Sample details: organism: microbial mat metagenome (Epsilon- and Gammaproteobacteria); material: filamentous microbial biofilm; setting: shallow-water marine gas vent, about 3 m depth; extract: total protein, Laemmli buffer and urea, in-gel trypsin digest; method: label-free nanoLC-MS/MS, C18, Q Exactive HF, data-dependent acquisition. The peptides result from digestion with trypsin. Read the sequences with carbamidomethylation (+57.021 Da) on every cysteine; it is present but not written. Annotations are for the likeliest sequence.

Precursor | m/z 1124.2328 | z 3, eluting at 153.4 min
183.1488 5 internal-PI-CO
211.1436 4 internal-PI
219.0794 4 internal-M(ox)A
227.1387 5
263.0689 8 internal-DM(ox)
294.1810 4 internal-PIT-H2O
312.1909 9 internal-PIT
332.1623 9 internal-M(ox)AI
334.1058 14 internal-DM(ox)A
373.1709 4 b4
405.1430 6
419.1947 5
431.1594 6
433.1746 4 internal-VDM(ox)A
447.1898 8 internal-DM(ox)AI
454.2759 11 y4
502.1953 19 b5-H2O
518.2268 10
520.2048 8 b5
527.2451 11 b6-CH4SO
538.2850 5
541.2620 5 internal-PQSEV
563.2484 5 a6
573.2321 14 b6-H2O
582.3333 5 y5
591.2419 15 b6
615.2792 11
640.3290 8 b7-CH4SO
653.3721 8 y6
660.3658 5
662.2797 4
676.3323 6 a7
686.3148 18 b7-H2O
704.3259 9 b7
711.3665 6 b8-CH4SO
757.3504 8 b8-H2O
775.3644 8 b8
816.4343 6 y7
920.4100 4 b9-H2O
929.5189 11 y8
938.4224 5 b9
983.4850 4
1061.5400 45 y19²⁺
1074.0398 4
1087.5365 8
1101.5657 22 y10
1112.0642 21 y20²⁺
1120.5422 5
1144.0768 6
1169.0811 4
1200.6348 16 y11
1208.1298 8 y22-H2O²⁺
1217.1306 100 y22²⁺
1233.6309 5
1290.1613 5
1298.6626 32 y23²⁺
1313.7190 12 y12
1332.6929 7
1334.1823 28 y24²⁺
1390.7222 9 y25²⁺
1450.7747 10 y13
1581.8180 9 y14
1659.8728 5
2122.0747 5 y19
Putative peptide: ASVDM(ox)AIAYPITPQSEVMHLVGDIYAQGHIK (prob. 0.99)
Modifications: oxidation on M5
Elemental formula: C150H236N38O46S2
Theoretical neutral mass: 3369.6737 Da
Precursor mass error: +0.8 ppm
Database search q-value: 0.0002
Order not shown by the fragments: A1-D4, P10-I11, P13-V17, G22-D23, G28-K31